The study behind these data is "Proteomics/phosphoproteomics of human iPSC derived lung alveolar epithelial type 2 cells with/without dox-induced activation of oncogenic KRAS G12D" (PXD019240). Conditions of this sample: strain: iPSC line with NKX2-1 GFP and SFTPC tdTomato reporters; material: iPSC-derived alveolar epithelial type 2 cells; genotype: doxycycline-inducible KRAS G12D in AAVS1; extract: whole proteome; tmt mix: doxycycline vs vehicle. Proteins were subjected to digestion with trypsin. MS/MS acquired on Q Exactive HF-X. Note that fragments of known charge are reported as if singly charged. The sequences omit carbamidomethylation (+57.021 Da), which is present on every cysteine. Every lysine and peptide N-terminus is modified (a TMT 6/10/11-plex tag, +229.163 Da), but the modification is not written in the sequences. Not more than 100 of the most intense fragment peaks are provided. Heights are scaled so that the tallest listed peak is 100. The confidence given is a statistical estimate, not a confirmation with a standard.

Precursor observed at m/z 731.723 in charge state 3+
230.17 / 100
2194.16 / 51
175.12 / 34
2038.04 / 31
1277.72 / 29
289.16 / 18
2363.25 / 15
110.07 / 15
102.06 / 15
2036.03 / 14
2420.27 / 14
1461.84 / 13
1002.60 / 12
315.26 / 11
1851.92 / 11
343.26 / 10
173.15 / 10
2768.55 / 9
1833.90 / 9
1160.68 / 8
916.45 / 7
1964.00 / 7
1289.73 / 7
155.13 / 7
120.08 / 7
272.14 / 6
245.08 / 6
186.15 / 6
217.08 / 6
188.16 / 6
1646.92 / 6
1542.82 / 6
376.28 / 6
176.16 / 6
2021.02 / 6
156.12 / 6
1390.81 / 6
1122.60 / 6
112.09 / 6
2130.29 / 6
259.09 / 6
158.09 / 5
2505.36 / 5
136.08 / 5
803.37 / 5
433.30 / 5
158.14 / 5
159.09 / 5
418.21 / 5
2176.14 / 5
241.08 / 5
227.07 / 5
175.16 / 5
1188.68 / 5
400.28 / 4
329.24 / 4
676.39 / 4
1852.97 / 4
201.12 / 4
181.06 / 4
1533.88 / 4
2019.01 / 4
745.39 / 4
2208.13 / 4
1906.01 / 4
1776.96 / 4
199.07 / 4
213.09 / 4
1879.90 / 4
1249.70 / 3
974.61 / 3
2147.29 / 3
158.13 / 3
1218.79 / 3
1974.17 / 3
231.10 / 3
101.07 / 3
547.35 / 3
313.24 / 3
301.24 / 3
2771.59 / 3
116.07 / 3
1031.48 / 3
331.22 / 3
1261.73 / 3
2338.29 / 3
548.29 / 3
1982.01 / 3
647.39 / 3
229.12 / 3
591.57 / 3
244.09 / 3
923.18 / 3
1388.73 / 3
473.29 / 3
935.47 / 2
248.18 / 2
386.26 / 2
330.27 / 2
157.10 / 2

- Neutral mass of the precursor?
  2192.147 Da. Working: subtract the proton mass 1.00728 from the m/z, then multiply by 3.

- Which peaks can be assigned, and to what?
  175.12 (y1 +R), 289.16 (y2 +N), 418.21 (y3 +E), 803.37 (y7), 916.45 (y8 +I), 1031.48 (y9 +D), 1388.73 (y10 +K), 343.26 (b1 +I), 400.28 (b2 +G), 547.35 (b3 +F), 676.39 (b4 +E), 1277.72 (b7 +EKD), 1390.81 (b8 +I), 1461.84 (b9 +A), 1646.92 (b11 +AN), 158.09 (y1-NH3), 272.14 (y2-NH3), 1833.90 (y14-NH3), 315.26 (a1), 102.06 (imm. E), 112.09 (imm. R-NH3), 120.08 (imm. F), 230.17 (cleaved tag)

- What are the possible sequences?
  IGFEEKDIAANEENR - 0.99

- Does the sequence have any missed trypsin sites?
  The missed-cleavage count is 1, with no cut after K6.

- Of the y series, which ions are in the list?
  y1, y2, y3, y7, y8, y9 and y10.

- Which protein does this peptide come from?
  Adapter SH3BGRL (SH3BGRL, O75368), residues 32 to 46.

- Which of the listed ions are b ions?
  b1, b2, b3, b4, b7, b8, b9 and b11.